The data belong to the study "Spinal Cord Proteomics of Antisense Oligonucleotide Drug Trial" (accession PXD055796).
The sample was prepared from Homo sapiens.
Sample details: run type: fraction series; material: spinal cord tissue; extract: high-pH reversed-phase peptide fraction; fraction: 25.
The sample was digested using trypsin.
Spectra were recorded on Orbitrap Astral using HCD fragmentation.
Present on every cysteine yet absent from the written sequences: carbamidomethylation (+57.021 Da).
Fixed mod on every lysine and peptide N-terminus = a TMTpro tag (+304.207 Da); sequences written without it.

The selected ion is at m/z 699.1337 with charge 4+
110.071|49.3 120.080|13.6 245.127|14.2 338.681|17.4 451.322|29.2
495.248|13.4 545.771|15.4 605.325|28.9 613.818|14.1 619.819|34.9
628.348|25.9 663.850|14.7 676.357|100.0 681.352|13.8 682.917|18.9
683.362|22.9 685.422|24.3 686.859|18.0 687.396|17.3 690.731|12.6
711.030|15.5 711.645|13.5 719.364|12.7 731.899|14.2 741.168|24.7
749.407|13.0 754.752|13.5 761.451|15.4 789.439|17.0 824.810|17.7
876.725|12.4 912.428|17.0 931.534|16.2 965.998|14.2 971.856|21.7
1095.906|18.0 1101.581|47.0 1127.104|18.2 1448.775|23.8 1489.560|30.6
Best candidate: GGADALLGAPFAPLHGGGSLHYALAR
Estimated probability: 0.60
Other possibilities: anything else [0.40]
Measured neutral mass: 2792.506 Da
Assigned peaks:
| m/z | ion |
|---|---|
| 676.357 | b5 |
| 110.071 | H immonium |
| 1101.581 | y11 |
| 619.819 | y12²⁺ |
| 605.325 | b4 |
| 1448.775 | y14 |
| 789.439 | b6 |
| 761.451 | a6 |
| 120.080 | F immonium |